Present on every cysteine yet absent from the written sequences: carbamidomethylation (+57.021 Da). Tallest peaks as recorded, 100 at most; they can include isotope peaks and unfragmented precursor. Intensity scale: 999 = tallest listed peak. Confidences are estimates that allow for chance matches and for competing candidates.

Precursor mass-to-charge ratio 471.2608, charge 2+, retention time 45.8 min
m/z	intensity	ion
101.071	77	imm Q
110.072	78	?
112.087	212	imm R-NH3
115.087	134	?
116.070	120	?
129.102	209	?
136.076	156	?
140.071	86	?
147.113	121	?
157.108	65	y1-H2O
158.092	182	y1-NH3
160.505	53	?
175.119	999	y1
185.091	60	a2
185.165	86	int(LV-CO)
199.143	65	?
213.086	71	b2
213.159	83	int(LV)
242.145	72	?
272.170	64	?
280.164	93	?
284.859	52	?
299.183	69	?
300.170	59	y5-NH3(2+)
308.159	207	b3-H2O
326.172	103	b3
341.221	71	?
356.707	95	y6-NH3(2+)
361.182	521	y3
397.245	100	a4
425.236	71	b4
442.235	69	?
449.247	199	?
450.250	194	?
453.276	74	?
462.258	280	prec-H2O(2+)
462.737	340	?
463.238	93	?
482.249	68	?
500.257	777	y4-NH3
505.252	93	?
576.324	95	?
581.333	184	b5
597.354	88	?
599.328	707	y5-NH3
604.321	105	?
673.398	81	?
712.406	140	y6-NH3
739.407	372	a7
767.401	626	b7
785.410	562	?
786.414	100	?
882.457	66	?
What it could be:
1. (pyro)-QTLVRGER [0.95]
Molecular formula: C39H68N14O13 | Explained intensity: 62% | Protein: ATP synthase subunit alpha, mitochondrial (ATP1, P07251) | Protein positions: 453-460 | Taxon: Saccharomyces cerevisiae | Order not shown by the fragments: Q1-T2, G6-E7

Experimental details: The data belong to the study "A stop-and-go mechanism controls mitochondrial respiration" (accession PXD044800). Species sampled: Saccharomyces cerevisiae. Recorded for this sample: material: mitochondria. Digested with trypsin. Tandem mass spectra were obtained on Orbitrap Exploris 480.